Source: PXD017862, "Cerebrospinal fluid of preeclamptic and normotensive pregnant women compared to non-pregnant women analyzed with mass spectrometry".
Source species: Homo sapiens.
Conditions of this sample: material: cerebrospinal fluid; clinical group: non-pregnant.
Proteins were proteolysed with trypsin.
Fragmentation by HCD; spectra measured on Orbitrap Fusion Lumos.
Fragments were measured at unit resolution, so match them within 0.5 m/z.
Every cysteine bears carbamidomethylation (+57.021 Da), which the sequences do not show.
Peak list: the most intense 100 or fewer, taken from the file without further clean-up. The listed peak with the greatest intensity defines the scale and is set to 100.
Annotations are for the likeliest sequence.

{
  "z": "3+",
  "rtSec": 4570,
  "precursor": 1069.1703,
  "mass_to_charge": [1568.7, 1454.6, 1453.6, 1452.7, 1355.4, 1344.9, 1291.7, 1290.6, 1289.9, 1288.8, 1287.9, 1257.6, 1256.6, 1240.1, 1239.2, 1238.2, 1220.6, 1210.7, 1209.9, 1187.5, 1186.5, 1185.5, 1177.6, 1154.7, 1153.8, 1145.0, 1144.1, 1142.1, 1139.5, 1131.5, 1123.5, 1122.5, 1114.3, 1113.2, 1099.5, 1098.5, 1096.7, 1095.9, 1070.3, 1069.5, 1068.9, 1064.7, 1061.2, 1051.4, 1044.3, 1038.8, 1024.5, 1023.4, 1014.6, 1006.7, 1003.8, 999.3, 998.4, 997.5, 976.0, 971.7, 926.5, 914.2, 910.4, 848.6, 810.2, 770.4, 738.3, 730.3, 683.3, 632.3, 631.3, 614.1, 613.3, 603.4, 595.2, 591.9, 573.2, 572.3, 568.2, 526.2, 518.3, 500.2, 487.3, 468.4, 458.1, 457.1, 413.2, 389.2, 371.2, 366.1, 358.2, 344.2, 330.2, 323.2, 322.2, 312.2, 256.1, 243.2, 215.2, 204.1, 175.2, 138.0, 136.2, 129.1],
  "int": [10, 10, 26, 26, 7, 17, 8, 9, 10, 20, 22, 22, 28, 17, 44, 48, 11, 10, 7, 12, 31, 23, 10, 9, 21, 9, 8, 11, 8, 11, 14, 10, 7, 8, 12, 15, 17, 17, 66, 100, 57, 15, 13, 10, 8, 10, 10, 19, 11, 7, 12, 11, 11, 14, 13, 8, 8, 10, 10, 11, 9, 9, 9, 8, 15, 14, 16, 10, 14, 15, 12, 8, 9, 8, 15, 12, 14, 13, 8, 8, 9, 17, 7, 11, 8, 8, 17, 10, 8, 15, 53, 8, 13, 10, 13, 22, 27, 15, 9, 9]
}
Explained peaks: 322.2 -> y(2)+, 1186.5 -> y(10)+, 175.2 -> y(1)+, 1453.6 -> y(13)+, 1287.9 -> y(23)++, 1153.8 -> y(20)++, 1344.9 -> y(24)++, 1095.9 -> y(19)++, 631.3 -> b(6)+, 568.2 -> y(4)+, 683.3 -> y(5)+, 518.3 -> b(5)+, 613.3 -> b(6)-H2O+, 997.5 -> b(10)-H2O+, 256.1 -> b(3)-H2O+, 500.2 -> b(5)-H2O+, 1187.5 -> y(10)+ isotope, 1014.6 -> y(18)++, 389.2 -> b(4)+, 998.4 -> y(8)+, 1454.6 -> y(13)+ isotope, 1568.7 -> y(14)+, 136.2 -> immonium Y, 371.2 -> b(4)-H2O+, 730.3 -> b(7)+
Candidate sequences:
1. SSVDELVGIDYSLMKDPVASTSN[Deamidated]LDMDFR (confidence 0.35)
Neutral mass: 3204.489 Da